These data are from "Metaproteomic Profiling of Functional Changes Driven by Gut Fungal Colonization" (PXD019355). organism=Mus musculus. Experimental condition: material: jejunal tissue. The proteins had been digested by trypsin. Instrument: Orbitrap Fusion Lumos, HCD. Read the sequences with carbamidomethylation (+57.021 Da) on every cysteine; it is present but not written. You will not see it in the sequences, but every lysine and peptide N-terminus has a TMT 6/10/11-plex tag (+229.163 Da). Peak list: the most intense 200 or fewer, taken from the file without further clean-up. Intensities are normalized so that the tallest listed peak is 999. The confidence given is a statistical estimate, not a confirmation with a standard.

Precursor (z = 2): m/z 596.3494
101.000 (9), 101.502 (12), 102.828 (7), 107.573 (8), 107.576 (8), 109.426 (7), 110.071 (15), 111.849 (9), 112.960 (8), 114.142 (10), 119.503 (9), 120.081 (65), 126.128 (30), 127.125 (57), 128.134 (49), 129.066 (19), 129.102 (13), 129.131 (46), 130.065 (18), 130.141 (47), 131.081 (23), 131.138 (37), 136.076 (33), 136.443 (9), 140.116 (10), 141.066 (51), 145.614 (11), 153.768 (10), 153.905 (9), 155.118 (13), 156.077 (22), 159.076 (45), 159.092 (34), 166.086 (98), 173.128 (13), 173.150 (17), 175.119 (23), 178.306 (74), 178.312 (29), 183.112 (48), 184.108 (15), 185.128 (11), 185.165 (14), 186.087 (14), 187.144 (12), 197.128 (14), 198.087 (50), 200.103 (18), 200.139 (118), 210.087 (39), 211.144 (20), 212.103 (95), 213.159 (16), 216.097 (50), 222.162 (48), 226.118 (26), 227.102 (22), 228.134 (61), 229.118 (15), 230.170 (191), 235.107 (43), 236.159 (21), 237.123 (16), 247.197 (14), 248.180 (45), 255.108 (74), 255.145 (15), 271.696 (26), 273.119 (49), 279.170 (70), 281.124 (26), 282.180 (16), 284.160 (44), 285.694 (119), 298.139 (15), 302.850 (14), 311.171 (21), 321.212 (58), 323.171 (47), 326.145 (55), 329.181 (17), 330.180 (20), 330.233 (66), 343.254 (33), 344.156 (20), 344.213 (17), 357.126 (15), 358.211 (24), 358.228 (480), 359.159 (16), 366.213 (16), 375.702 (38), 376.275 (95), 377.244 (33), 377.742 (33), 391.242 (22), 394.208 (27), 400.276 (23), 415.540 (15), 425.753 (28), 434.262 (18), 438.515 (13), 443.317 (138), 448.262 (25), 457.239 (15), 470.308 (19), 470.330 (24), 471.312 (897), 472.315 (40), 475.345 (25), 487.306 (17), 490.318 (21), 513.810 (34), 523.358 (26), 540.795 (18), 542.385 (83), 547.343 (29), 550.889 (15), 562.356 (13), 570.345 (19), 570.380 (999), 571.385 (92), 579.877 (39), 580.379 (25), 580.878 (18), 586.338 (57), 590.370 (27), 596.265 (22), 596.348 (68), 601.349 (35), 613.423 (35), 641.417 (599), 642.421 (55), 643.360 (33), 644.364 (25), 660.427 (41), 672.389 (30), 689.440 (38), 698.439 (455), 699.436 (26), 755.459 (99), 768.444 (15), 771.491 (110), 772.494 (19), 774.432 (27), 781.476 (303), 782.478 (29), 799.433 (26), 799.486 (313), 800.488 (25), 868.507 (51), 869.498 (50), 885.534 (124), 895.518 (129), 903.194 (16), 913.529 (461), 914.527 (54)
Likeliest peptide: QIVAGTNLF, probability 99%
Mods: only the fixed ones
Mass error: -1.6 ppm
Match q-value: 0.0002
Cleavage: one end was not made by the enzyme
Residues the ladder does not order: none
Annotation: 120.081 imm(F); 126.128 reporter; 127.125 reporter; 128.134 reporter; 129.066 AG internal; 129.131 reporter; 130.141 reporter; 131.081 GT-CO internal; 131.138 reporter; 141.066 GT-H2O internal; 159.076 GT internal; 166.086 y1; 185.165 IV-CO internal; 198.087 TN-H2O internal; 200.139 NL-CO internal; 213.159 IV internal; 216.097 TN internal; 228.134 NL internal; 230.170 intact tag; 255.108 GTN-H2O internal; 273.119 GTN internal; 279.170 y2; 311.171 TNL-H2O internal; 329.181 TNL internal; 330.233 a1; 344.156 AGTN internal; 358.228 b1; 443.317 a2; 471.312 b2; 472.315 b2 M+1; 542.385 a3; 570.380 b3; 571.385 b3 M+1; 596.348 prec^2; 613.423 a4; 641.417 b4; 642.421 b4 M+1; 698.439 b5; 771.491 a6; 772.494 a6 M+1; 781.476 b6-H2O; 782.478 b6-H2O M+1; 799.486 b6; 800.488 b6 M+1; 885.534 a7; 895.518 b7-H2O; 913.529 b7; 914.527 b7 M+1